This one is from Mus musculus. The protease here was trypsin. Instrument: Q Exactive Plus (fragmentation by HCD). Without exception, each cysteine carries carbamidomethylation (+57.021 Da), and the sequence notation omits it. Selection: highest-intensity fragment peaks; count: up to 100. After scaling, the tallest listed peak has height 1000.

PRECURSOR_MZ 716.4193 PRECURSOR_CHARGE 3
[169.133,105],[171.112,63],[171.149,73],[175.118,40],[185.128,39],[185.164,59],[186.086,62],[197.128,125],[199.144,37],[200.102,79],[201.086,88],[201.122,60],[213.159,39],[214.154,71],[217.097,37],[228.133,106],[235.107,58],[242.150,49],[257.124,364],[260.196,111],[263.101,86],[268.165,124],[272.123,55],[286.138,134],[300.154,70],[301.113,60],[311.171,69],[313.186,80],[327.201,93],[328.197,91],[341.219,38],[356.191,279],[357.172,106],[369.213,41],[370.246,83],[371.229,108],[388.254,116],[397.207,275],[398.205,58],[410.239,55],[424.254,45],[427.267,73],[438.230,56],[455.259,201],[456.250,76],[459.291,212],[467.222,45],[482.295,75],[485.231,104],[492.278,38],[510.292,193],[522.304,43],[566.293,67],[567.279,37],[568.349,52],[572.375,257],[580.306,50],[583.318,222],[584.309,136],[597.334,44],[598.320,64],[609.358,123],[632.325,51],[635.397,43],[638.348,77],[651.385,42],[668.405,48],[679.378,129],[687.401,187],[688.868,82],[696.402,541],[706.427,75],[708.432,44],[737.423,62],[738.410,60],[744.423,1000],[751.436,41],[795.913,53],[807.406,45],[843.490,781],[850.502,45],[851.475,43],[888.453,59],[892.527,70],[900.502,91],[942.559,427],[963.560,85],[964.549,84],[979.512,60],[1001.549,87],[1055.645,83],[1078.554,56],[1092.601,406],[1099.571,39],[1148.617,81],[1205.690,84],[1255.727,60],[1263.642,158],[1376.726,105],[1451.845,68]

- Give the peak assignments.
    260.196 y2 +IK
  388.254 y3 +Q
  459.291 y4 +A
  572.375 y5 +I
  687.401 y6 +D
  744.423 y7 +G
  843.490 y8 +V
  942.559 y9 +V
  1055.645 y10 +I
  1255.727 y12 +AE
  1451.845 y14 +PV
  257.124 b3 +AGQ
  356.191 b4 +V
  455.259 b5 +V
  583.318 b6 +Q
  696.402 b7 +I
  892.527 b9 +PV
  963.560 b10 +A
  1092.601 b11 +E
  1205.690 b12 +I
  370.246 y3-H2O
  371.229 y3-NH3
  438.230 b5-NH3
  566.293 b6-NH3
  679.378 b7-NH3
  328.197 a4
  427.267 a5
  668.405 a7
  169.133 internal-PV-CO
  171.112 internal-VA
  171.149 internal-VV-CO
  185.128 internal-IA
  185.164 internal-IV-CO
  186.086 internal-GQ
  197.128 internal-PV
  199.144 internal-VV
  200.102 internal-AQ
  201.086 internal-AE
  213.159 internal-IV
  214.154 internal-QI-CO
  228.133 internal-QV
  242.150 internal-QI
  268.165 internal-PVA
  272.123 internal-VGD
  286.138 internal-GDI
  300.154 internal-VAE
  313.186 internal-IAQ
  327.201 internal-QVV
  341.219 internal-VQI
  397.207 internal-PVAE
  510.292 internal-PVAEI
  609.358 internal-PVAEIV

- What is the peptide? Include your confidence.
  AGQVVQIPVAEIVVGDIAQIK
Certainty: near certain, 99%

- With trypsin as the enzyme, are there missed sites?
  No site was missed.

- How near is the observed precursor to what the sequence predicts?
  Referenced to the computed m/z of 716.4193, the error is 0.0 ppm.

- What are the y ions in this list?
  y2, y3, y4, y5, y6, y7, y8, y9, y10, y12 and y14.